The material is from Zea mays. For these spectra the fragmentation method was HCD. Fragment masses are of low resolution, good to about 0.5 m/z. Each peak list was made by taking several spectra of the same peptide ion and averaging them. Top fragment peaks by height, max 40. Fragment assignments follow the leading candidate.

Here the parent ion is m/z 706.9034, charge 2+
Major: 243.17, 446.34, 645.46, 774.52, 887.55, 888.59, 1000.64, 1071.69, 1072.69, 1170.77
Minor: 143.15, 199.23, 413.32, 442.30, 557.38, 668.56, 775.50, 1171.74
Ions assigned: {"b(2)": 243.17, "b(4)": 413.32, "y(4)": 446.34, "y(5)-NH3": 557.38, "y(6)": 645.46, "y(7)": 774.52, "y(7) 13C": 775.50, "y(8)": 887.55, "y(8) 13C": 888.59, "y(9)": 1000.64, "y(10)": 1071.69, "y(10) 13C": 1072.69, "y(11)": 1170.77, "y(11) 13C": 1171.74}
Top candidate: ELVALLEAQLEGK - firm, 99%
Mods: none; Theoretical neutral mass: 1411.7922 Da; Share of listed intensity explained: 95%